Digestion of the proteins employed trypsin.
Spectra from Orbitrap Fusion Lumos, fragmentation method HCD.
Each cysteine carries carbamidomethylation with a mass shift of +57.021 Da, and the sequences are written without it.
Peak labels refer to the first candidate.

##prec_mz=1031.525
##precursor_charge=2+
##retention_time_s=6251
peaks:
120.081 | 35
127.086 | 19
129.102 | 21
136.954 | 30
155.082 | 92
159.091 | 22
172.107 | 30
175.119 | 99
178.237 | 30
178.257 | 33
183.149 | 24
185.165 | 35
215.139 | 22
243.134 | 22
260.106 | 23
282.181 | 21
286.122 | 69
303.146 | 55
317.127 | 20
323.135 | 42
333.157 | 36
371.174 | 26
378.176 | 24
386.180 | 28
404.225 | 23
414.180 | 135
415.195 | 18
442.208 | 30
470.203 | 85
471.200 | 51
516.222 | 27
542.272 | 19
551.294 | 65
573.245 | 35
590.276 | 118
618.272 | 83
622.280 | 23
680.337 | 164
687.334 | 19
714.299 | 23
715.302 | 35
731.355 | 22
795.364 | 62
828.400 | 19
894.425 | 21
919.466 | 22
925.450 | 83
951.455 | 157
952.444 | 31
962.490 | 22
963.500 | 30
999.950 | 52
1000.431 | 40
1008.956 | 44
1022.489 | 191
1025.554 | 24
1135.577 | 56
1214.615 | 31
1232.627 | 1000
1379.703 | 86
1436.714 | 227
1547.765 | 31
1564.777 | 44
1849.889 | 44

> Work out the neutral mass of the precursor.
Mass (neutral) 2061.035 Da, computed as (m/z − 1.00728) × 2.

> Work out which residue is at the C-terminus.
R, that is, arginine.

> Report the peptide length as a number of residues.
The peptide has 20 residues.

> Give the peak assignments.
| m/z | ion |
|---|---|
| 175.119 | y1 |
| 404.225 | y4 |
| 551.294 | y5 |
| 680.337 | y6 |
| 795.364 | y7 |
| 894.425 | y8 |
| 951.455 | y9 |
| 1022.489 | y10 |
| 1135.577 | y11 |
| 1232.627 | y12 |
| 1379.703 | y13 |
| 1436.714 | y14 |
| 1564.777 | y15 |
| 1849.889 | y18 |
| 925.450 | y18^2 |
| 1214.615 | y12-H2O |
| 185.165 | a2 |
| 127.086 | int. PG-CO |
| 155.082 | int. PG |
| 260.106 | int. MQ |
| 282.181 | int. PIA |
| 286.122 | int. PGM |
| 317.127 | int. GMQ |
| 333.157 | int. QGF |
| 414.180 | int. PGMQ |
| 471.200 | int. PGMQG |
| 618.272 | int. PGMQGF |
| 120.081 | imm. F |

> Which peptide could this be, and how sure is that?
#1 LVPGMQGFPIAGVDEFTAGR	very high, 99%